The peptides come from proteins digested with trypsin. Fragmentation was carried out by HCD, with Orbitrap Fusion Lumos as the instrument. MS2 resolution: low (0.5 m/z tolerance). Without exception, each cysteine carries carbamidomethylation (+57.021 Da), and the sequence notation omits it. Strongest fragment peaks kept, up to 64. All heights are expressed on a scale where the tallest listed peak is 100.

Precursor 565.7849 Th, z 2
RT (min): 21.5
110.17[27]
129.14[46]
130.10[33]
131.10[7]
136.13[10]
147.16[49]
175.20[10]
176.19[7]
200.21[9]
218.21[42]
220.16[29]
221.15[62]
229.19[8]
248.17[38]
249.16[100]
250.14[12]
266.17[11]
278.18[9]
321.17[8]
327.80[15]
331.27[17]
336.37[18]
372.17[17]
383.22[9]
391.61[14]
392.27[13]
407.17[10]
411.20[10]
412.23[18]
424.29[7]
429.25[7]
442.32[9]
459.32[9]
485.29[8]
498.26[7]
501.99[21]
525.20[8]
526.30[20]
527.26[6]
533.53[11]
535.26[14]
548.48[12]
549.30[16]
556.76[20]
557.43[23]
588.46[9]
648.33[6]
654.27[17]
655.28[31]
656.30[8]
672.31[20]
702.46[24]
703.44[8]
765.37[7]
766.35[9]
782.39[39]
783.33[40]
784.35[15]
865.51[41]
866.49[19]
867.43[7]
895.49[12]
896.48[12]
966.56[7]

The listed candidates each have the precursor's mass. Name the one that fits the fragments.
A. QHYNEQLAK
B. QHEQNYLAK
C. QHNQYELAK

QHYNEQLAK (A). Counting the matched b and y ions gives 12 for A, 6 for B and 7 for C.

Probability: 0.99
Peak annotations: 147.16 -> y1; 218.21 -> y2; 331.27 -> y3; 459.32 -> y4; 588.46 -> y5; 702.46 -> y6; 865.51 -> y7; 501.99 -> y8++; 266.17 -> b2; 429.25 -> b3; 672.31 -> b5; 129.14 -> y1-H2O; 200.21 -> y2-H2O; 442.32 -> y4-NH3; 424.29 -> y7-H2O++; 248.17 -> b2-H2O; 249.16 -> b2-NH3; 411.20 -> b3-H2O; 412.23 -> b3-NH3; 525.20 -> b4-H2O; 526.30 -> b4-NH3; 654.27 -> b5-H2O; 655.28 -> b5-NH3; 782.39 -> b6-H2O; 783.33 -> b6-NH3; 895.49 -> b7-H2O; 966.56 -> b8-H2O; 556.76 -> p-H2O++; 110.17 -> immonium H; 136.13 -> immonium Y; 527.26 -> b4-NH3 isotope; 656.30 -> b5-NH3 isotope; 703.44 -> y6 isotope; 784.35 -> b6-NH3 isotope; 866.49 -> y7 isotope